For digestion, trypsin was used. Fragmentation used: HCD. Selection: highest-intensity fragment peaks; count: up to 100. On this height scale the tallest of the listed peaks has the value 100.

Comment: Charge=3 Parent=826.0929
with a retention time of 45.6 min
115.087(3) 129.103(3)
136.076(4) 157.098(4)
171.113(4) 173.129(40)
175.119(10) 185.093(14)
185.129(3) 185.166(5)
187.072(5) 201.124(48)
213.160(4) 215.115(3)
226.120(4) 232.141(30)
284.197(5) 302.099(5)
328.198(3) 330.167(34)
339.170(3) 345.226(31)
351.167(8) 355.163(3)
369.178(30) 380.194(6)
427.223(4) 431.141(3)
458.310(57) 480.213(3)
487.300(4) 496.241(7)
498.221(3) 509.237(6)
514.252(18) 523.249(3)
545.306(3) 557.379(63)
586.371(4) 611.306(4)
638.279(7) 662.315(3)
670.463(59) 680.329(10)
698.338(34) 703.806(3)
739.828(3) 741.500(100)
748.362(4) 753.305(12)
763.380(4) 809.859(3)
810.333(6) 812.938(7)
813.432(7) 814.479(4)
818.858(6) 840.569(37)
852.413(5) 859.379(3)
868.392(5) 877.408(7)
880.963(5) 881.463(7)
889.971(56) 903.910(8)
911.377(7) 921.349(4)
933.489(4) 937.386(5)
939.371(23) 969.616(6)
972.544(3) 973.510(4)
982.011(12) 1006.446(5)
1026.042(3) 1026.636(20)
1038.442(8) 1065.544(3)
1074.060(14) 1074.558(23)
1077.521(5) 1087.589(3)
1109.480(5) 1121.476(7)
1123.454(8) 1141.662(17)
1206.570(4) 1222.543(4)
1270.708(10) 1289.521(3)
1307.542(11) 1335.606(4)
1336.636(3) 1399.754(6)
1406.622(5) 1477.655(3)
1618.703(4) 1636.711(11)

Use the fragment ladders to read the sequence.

A precursor at m/z 826.0929 with charge 3+ means a neutral mass of 2475.257 Da.

Reading the y ions from the C-terminus, with water plus a proton (19.018) as the start:
y1 175.119: +156.101 = R
y2 232.141: +57.022 = G
y3 345.226: +113.085 = L/I
y4 458.310: +113.084 = L/I
y5 557.379: +99.069 = V
y6 670.463: +113.084 = L/I
y7 741.500: +71.037 = A
y8 840.569: +99.069 = V
y9 969.616: +129.047 = E
y10 1026.636: +57.020 = G
y11 1141.662: +115.026 = D
y12 1270.708: +129.046 = E
y13 1399.754: +129.046 = E
MH+ - last y ion: 1076.51 = an unread stretch

b fragments, read from the N-terminus, starting with one proton (1.007):
b2 201.124: +200.117 = a mass that would fit L/I + S, or T + V
b3 330.167: +129.043 = E
b4 427.223: +97.056 = P
b5 514.252: +87.029 = S
b6 611.306: +97.054 = P
b7 698.338: +87.032 = S
b9 852.413: +154.075 = a mass that would fit G + P
b11 1077.521: +225.108 = a mass that would fit P + Q
b12 1206.570: +129.049 = E
b13 1335.606: +129.036 = E
b? 1636.711: +301.105 = a mass that would fit D + W

These singly charged ions give only part of the sequence: [200.117 Da]EPSPS[154.075 Da][225.108 Da]EEDGEVALVLLGR. Leu and Ile weigh the same, so both are written L.

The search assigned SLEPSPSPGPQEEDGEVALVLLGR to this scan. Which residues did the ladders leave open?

200.117 Da is SL, whose residues add up to 200.116.
154.075 Da is PG, whose residues add up to 154.074.
225.108 Da is PQ, whose residues add up to 225.111.
Calculated mass 2475.249 Da; observed 2475.257 Da.

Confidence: 0.99
What each peak is: 157.10 PS-CO internal, 171.11 VA internal, 173.13 a2, 175.12 y1, 185.09 PS internal, 185.13 AL internal, 185.17 LV-CO internal, 187.07 GE internal, 201.12 b2, 213.16 LV internal, 215.12 y2-NH3, 226.12 PQ internal, 232.14 y2, 284.20 VAL internal, 302.10 EDG internal, 328.20 y3-NH3, 330.17 b3, 339.17 PSPG internal, 345.23 y3, 355.16 PQE internal, 369.18 PSPS internal, 380.19 PGPQ internal, 427.22 b4, 431.14 EEDG internal, 458.31 y4, 496.24 b5-H2O, 509.24 PGPQE internal, 514.25 b5, 523.25 PSPSPG internal, 557.38 y5, 611.31 b6, 638.28 PGPQEE internal, 670.46 y6, 680.33 b7-H2O, 698.34 b7, 741.50 y7, 812.94 y15++, 813.43 y15++ 13C, 840.57 y8, 852.41 b9, 880.96 y17-H2O++, 881.46 y17-NH3++, 889.97 y17++, 933.49 y18++, 969.62 y9, 982.01 y19++, 1026.64 y10, 1065.54 y21-NH3++, 1074.06 y21++, 1074.56 y21++ 13C, 1077.52 b11, 1141.66 y11, 1206.57 b12, 1270.71 y12, 1335.61 b13, 1399.75 y13, 1618.70 b16-H2O, 1636.71 b16